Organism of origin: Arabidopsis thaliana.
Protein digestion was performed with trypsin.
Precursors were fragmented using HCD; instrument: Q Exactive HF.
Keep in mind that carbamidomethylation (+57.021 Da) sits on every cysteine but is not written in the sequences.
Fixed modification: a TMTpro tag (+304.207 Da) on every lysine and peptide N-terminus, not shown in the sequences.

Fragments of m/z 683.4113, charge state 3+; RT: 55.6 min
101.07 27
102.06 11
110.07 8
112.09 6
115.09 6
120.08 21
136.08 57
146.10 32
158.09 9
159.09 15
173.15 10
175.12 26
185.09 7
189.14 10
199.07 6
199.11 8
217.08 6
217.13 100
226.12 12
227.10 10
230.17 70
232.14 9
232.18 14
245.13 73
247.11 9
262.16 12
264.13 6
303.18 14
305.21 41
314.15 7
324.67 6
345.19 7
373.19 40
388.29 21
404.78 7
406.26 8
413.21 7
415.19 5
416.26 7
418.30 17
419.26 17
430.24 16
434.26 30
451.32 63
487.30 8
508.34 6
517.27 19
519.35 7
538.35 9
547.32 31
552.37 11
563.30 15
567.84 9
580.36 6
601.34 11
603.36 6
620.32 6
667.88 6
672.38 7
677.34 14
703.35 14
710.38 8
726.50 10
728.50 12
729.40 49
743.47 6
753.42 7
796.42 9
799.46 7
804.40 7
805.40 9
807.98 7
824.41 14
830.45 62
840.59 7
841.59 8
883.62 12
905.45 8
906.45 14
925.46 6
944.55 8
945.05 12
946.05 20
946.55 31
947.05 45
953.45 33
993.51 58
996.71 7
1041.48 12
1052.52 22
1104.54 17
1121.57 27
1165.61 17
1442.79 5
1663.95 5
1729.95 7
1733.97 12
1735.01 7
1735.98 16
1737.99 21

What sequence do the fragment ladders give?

For precursor m/z 683.4113 and charge 3+: neutral mass 2047.212 Da.

y ions: C-terminus first, starting mass water plus a proton (19.018):
y1 451.32: +432.30 = K(+304.21)
y2 883.62: +432.30 = K(+304.21)
y3 996.71: +113.09 = L/I
Delta mass, final y ion to intact peptide (MH+): 1051.51 = residues not identified by this step

Here is the b series, read from the N-terminus and starting from a proton (1.007):
b1 434.26: +433.25 = E with the terminal +304.21
b2 563.30: +129.04 = E
b3 620.32: +57.02 = G
b4 677.34: +57.02 = G
b5 824.41: +147.07 = F
b6 953.45: +129.04 = E
b7 1052.52: +99.07 = V
b8 1165.61: +113.09 = L/I
Delta (MH+ - H2O - last b): 864.60 = a mass that would fit K(+304.21) + K(+304.21)

It matches EEGGFEVIKK, which is 2047.214 Da by calculation. These steps cannot tell L from I.

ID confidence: 99%
Marked peaks: 451.32: y1, 305.21: cleaved tag, 953.45: b6, 434.26: b1, 1052.52: b7, 120.08: imm(F), 1165.61: b8, 563.30: b2, 677.34: b4, 824.41: b5, 883.62: y2, 102.06: imm(E), 796.42: a5, 406.26: a1, 807.98: y9(2+), 799.46: b9(2+), 996.71: y3, 620.32: b3, 743.47: y8(2+), 925.46: a6
Apparently also in the isolation window: NQYDTDVTTWSPTGR (3+), giving 175.12: y1, 232.14: y2, 430.24: y4, 517.27: y5, 547.32: b2, 703.35: y6, 710.38: b3, 804.40: y7, 905.45: y8, 1041.48: b6